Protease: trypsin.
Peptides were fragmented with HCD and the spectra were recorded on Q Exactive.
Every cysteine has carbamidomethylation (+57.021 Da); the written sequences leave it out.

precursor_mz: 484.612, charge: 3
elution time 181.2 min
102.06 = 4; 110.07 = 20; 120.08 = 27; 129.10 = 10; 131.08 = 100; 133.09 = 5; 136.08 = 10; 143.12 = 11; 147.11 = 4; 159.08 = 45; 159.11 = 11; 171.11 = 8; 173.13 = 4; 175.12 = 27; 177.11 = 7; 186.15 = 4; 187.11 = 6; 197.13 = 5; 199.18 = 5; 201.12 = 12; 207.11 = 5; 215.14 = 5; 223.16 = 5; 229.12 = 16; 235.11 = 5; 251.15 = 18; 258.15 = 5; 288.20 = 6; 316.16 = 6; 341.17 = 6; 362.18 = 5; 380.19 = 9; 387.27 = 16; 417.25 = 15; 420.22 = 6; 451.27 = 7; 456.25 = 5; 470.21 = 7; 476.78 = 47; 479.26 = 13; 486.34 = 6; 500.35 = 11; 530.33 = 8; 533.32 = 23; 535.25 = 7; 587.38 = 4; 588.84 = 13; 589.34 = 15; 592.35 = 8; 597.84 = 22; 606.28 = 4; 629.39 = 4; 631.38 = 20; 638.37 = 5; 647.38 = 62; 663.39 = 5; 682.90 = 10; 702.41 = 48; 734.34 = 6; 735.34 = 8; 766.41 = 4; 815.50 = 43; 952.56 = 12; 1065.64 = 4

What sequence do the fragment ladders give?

Precursor (3+) at m/z 484.612: neutral mass 1450.814 Da.

The y ladder begins at 19.018 (water plus a proton) and is read from the C-terminus:
y1 175.12: +156.10 = R
y3 417.25: +242.13 = a gap, perhaps E + L/I, or K + N
y4 530.33: +113.08 = L/I
y5 631.38: +101.05 = T
y6 702.41: +71.03 = A
y7 815.50: +113.09 = L/I
y8 952.56: +137.06 = H
y9 1065.64: +113.08 = L/I
Gap between the last y ion and the whole peptide (MH+): 386.18 = unidentified residues

Here is the b series, read from the N-terminus and starting from a proton (1.007):
b2 159.08: +158.07 = a gap, perhaps A + S, or G + T
b3 258.15: +99.07 = V

Given the precursor mass, the b ion at 258.15 and the y ion at 1065.64 break bonds that are 129.04 apart: E

Partial sequence: <gap 158.07>VELHLATL<gap 242.13>R. Mass does not tell L from I, so L stands for either.

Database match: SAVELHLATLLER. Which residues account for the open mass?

SA weighs 158.069, for the gap of 158.07.
LE weighs 242.127, for the gap of 242.13.
Total: 1450.814 Da calculated, 1450.814 Da from the precursor.

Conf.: 99%
Assigned peaks: 131.08 -> a2; 647.38 -> y11(2+); 702.41 -> y6; 476.78 -> y8(2+); 159.08 -> b2; 815.50 -> y7; 175.12 -> y1; 533.32 -> y9(2+); 597.84 -> y10(2+); 631.38 -> y5; 110.07 -> imm(H); 251.15 -> internal-LH; 229.12 -> internal-VE; 589.34 -> y10-H2O(2+) iso1; 417.25 -> y3; 479.26 -> internal-VELH; 588.84 -> y10-H2O(2+); 952.56 -> y8; 201.12 -> internal-VE-CO; 143.12 -> internal-AV-CO; 682.90 -> y12(2+); 380.19 -> internal-ELH; 530.33 -> y4; 171.11 -> internal-AV; 215.14 -> internal-TL; 223.16 -> internal-LH-CO; 638.37 -> y11-H2O(2+); 197.13 -> internal-TL-H2O; 362.18 -> internal-ELH-H2O; 258.15 -> b3; 1065.64 -> y9; 102.06 -> imm(E)